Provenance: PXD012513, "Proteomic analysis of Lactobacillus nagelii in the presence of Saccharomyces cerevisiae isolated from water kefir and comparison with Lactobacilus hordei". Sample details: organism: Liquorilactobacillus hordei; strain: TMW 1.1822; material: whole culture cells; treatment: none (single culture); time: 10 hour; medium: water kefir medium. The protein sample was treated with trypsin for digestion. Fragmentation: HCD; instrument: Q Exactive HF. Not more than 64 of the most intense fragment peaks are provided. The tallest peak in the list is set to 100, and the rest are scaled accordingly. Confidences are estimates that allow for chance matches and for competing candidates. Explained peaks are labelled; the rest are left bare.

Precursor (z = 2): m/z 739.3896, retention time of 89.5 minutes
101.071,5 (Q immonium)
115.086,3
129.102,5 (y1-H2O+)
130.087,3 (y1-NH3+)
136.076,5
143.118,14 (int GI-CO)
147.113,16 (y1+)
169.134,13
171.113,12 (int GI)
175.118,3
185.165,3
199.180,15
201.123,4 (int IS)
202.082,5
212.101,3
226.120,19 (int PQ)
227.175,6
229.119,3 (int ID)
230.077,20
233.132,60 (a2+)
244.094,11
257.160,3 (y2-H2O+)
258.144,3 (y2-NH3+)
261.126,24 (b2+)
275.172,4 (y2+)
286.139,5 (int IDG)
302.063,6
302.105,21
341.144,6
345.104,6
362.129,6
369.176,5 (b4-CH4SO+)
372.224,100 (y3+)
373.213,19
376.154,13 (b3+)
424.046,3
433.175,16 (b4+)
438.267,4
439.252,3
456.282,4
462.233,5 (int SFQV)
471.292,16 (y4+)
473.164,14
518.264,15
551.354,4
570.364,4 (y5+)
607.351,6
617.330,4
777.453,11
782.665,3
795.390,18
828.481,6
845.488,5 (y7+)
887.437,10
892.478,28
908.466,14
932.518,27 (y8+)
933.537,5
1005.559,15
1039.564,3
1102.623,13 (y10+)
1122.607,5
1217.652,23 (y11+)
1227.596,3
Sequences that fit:
  M(+15.99)IDGISFQVVPQK (almost certain, 99%)
Modifications: oxidation on M1
Elemental formula: C66H108N16O20S
Calculated mass: 1476.7647 Da
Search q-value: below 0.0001
Observed mass: 1476.765 Da
Residues whose order the peaks leave open: M1-I2, F7-Q8
Probable second peptide in the scan: LLQTLLSATYPEK/2 at m/z 738.92, with 227.175 [b2+], 456.282 [b4+], 795.390 [y7+], 908.466 [y8+], 1122.607 [y10+]